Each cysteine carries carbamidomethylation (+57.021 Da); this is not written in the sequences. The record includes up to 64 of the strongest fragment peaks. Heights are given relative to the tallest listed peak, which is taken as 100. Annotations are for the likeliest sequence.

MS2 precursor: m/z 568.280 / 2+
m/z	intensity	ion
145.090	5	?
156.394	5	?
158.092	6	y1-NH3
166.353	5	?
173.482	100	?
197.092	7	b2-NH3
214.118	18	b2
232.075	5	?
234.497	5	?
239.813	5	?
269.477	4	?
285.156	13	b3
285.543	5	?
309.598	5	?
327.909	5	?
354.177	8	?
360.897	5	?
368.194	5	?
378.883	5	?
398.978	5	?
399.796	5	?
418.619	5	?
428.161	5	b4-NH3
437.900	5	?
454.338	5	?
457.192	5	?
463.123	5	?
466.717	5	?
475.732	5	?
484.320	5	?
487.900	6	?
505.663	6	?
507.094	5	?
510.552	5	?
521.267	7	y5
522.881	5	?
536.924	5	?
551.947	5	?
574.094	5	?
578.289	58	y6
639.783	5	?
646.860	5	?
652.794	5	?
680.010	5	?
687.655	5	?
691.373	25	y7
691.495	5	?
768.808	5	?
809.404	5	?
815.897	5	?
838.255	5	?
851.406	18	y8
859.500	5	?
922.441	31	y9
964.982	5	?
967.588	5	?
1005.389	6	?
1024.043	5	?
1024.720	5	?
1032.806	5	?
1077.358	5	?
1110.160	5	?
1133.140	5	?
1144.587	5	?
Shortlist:
  VNACIGSTSAR (firm)
Bond coverage: 5 of 10; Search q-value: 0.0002; Protein: Uroporphyrinogen-III synthase (CHLRE_09g409100v5, A0A2K3DFI1); Taxon: Chlamydomonas reinhardtii; Measured neutral mass: 1134.545 Da

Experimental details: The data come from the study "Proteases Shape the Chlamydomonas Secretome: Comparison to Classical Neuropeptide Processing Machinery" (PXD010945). The sample was obtained from Chlamydomonas reinhardtii. Conditions of this sample: material: soluble secretome of mating gametes; extract: SDS-PAGE gel slice, tryptic digest. The digestion used trypsin. Recorded with HCD fragmentation (instrument: Orbitrap Fusion).